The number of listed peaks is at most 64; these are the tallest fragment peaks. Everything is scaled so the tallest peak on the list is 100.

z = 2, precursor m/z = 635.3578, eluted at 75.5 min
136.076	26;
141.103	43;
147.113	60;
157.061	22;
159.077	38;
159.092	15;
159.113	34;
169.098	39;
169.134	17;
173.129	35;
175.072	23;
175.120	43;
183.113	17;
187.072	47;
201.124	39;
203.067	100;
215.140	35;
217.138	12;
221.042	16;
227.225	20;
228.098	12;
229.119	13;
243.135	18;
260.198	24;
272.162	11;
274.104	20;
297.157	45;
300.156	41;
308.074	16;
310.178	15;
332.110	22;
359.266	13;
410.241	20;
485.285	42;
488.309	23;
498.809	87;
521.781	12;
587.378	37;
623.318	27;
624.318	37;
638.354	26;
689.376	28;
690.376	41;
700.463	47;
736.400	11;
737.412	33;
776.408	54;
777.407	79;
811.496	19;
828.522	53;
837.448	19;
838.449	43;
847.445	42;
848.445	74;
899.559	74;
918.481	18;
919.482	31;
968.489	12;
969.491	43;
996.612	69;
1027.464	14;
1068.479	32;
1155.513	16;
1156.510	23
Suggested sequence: SDAPAQIVEVLK
Estimated probability: 0.99
Chemical formula: C56H96N14O19
Calculated monoisotopic mass: 1268.6976 Da
Error: +2.7 ppm
Explained intensity: 35%
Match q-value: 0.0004
Peptide ends: one end was not made by the enzyme
Residues whose order the peaks leave open: S1-D2
Fragment ions: 147.113 = y1, 175.072 = a2, 203.067 = b2, 260.198 = y2, 274.104 = b3, 297.157 = internal-PAQ, 359.266 = y3, 410.241 = internal-PAQI, 488.309 = y4, 498.809 = y9++, 587.378 = y5, 638.354 = internal-PAQIVE, 700.463 = y6, 811.496 = y7-NH3, 828.522 = y7, 899.559 = y8, 996.612 = y9

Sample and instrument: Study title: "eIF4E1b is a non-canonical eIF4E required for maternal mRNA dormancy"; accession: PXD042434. The sample derives from Danio rerio. The proteins had been digested by trypsin. The fragmentation method was HCD.